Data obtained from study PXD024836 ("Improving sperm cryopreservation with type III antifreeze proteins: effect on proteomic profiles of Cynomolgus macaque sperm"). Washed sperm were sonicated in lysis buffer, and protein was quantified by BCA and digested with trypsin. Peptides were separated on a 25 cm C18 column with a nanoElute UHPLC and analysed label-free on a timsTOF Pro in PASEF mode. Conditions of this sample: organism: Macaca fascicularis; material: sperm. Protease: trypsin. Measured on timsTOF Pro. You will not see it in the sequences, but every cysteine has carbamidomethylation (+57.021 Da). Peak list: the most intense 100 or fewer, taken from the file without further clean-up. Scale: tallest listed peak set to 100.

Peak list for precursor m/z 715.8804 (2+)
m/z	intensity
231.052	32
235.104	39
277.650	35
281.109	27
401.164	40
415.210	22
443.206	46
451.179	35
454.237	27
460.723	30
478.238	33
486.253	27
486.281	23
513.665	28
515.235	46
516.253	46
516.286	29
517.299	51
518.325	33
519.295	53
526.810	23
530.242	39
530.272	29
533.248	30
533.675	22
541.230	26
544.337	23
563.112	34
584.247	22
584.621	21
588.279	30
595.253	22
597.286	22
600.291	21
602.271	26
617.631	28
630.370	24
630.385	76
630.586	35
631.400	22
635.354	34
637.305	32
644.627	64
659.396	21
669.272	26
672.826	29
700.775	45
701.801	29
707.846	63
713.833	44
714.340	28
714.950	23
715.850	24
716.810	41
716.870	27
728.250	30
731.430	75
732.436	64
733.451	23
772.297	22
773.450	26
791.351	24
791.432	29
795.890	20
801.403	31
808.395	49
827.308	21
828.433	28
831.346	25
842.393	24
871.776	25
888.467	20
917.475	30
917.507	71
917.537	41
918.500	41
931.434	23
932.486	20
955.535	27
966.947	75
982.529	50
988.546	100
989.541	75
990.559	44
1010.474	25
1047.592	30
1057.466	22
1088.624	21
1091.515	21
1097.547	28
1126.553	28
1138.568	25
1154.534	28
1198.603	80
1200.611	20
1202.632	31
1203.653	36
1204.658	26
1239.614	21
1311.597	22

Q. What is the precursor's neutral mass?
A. Neutral mass = 2 × (m/z − 1.00728) = 1429.746 Da.

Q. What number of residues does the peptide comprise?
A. 12 residues long.

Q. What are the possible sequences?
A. IDDVAWTIQLTR
Confidence: 0.99

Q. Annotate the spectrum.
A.
- a_4, 415.210
- b_4, 443.206
- y_4, 517.299
- y_5, 630.385
- y_6, 731.430
- y_6+i, 732.436
- y_7, 917.507
- y_8, 988.546
- y_8+i, 989.541
- b_10-NH3, 1138.568
- y_10, 1202.632
- b_11-NH3, 1239.614

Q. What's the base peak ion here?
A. m/z 988.546 is due to y_8, that is, the last 8 residues (AWTIQLTR), charge 1+.